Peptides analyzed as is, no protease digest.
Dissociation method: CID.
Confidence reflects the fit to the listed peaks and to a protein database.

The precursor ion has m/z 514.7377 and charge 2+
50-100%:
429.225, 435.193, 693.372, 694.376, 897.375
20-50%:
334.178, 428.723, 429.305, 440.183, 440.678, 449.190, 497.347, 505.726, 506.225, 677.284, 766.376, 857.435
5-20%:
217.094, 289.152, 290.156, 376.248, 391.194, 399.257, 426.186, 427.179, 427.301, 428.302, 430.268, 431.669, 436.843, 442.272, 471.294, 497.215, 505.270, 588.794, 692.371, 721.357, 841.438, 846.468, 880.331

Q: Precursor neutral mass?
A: 1027.461 Da, which is the difference m/z − 1.00728 multiplied by 2.

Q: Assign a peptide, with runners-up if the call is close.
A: FDKDGNGYI
Confidence in the match: 98%

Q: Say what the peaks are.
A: 334.178 -> y3-H2O+, 391.194 -> b3+, 440.183 -> b8-H2O++, 440.678 -> b8-NH3++, 449.190 -> b8++, 505.726 -> precursor-H2O++, 506.225 -> b4+, 677.284 -> b6+, 766.376 -> y7+, 880.331 -> b8-NH3+, 897.375 -> b8+